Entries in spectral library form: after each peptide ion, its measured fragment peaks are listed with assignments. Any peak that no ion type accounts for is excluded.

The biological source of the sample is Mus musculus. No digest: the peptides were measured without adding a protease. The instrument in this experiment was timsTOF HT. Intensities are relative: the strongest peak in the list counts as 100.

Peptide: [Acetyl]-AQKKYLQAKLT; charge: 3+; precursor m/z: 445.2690
```
322.179(36) <b5-18^2>
331.192(42) <b5^2>
361.241(78) <y3>
432.283(47) <y4>
481.278(72) <b4-17>
498.300(61) <b4>
542.820(37) <b9-17^2>
543.315(41) <y5-17>
546.841(37) <y9^2>
551.323(33) <b9^2>
560.339(100) <y5>
601.872(41) <y10-18^2>
602.363(39) <y10-17^2>
656.408(31) <y6-17>
661.369(81) <b5>
673.427(51) <y6>
774.457(30) <b6>
964.586(35) <y8>
```
Reliability: 99%